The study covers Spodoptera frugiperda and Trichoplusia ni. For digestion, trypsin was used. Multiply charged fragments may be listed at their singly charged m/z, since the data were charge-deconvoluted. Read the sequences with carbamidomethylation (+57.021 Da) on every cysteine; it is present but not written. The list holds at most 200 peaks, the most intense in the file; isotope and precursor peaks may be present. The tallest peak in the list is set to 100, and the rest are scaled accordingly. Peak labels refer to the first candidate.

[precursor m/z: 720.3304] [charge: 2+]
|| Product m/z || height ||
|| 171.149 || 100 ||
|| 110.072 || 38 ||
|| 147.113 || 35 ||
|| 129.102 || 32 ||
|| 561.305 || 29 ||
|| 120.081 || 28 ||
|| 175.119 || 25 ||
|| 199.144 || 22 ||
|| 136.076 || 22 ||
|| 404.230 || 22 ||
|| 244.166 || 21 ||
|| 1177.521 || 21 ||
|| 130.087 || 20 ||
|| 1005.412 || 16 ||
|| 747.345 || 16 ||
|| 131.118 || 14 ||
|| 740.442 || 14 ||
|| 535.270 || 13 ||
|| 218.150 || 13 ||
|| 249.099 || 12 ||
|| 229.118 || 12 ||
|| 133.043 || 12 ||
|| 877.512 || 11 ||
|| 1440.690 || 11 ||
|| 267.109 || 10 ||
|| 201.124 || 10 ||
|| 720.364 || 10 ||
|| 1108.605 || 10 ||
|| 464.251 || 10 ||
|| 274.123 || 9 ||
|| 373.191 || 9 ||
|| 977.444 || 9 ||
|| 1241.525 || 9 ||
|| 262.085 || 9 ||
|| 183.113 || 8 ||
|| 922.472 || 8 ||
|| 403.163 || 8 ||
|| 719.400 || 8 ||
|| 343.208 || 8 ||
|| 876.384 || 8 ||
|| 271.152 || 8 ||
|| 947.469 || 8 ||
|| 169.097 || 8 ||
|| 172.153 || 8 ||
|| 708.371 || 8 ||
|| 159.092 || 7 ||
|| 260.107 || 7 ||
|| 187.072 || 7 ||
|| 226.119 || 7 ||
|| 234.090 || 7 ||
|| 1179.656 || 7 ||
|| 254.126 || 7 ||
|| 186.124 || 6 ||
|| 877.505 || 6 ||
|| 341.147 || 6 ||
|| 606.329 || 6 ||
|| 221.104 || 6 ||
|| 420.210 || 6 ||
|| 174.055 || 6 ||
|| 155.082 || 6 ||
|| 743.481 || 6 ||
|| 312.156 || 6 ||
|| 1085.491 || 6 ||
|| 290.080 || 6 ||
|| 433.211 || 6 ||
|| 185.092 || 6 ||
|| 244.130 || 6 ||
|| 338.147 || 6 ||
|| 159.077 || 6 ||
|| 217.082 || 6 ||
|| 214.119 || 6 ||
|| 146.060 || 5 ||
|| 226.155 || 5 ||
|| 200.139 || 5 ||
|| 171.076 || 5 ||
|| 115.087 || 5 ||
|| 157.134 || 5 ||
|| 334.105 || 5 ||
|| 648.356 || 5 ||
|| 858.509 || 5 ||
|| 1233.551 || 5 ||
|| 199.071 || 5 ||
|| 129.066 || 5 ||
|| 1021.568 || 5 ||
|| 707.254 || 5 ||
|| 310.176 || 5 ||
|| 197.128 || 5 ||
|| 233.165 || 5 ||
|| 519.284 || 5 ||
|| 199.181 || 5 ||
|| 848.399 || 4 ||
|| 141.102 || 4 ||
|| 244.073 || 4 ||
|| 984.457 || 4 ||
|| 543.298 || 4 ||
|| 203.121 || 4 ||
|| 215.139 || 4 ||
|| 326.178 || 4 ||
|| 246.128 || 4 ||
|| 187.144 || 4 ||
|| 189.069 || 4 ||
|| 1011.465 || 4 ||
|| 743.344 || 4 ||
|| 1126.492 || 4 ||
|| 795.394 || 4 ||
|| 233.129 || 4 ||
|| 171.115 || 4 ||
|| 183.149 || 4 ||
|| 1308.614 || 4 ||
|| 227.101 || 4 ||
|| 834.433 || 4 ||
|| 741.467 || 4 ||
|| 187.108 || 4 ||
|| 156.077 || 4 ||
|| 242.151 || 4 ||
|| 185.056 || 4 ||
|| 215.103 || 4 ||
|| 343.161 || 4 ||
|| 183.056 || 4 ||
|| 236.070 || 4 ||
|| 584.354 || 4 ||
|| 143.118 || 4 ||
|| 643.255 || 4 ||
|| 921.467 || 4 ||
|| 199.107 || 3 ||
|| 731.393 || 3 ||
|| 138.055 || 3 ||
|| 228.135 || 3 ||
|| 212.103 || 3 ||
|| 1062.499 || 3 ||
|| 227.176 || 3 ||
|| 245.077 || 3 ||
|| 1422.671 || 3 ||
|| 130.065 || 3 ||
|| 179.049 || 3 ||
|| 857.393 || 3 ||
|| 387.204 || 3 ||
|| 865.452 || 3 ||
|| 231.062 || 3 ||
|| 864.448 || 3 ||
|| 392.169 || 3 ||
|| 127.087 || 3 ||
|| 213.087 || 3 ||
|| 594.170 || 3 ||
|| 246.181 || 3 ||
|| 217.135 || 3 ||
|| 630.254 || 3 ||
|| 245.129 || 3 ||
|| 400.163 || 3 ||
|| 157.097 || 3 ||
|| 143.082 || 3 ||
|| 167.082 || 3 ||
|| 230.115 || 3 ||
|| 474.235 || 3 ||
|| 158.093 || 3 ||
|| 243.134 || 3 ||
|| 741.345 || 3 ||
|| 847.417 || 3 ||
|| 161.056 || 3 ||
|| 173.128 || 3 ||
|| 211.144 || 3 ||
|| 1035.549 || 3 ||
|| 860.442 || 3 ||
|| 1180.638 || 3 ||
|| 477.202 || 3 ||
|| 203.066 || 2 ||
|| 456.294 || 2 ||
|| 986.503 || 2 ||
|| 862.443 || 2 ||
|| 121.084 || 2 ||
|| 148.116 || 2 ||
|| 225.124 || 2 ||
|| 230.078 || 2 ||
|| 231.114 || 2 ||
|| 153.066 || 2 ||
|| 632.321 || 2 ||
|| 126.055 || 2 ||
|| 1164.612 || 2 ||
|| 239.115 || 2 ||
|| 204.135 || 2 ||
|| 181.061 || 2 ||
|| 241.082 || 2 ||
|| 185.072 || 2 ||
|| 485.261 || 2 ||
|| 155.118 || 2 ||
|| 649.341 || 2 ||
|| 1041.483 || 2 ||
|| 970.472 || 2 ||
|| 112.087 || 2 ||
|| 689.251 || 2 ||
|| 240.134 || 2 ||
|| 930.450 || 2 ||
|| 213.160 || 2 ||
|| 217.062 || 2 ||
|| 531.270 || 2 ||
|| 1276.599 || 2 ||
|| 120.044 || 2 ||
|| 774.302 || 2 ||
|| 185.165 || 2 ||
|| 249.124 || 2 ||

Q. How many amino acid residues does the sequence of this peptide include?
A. 12 residues long.

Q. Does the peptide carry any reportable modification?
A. Yes, it is modified: oxidation on M7.

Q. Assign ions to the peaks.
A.
ion	m/z
y1	147.113
y2	218.150
y3	404.230
y4	535.270
y5	648.356
y6	795.394
y8	1011.465
y9	1126.492
y10	1241.525
b2	199.144
y1-H2O	129.102
y1-NH3	130.087
y2-H2O	200.139
y2-NH3	201.124
y3-NH3	387.204
y6-CH4SO	731.393
y8-CH4SO	947.469
y9-CH4SO	1062.499
y10-CH4SO	1177.521
b7-H2O	774.302
a2	171.149
M[Oxidation]LM internal	392.169
SEM[Oxidation]L internal	477.202
imm. W	159.092
y1 iso1	148.116
a2 iso1	172.153

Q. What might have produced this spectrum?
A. VVDDSEM[Oxidation]LMWAK
Conf.: confident
Could also be: -

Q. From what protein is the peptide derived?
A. Uncharacterized protein LOC118271762 (LOC118271762, A0A9R0D7X1, Spodoptera frugiperda), residues 859 to 870 (other genes whose proteins hold it: 1).

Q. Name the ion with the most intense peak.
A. m/z 171.149 is due to a2, that is, the first 2 residues (VV), charge 1+, minus CO.

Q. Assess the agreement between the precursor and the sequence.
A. By calculation the m/z is 720.3309, which means an error of -0.7 ppm.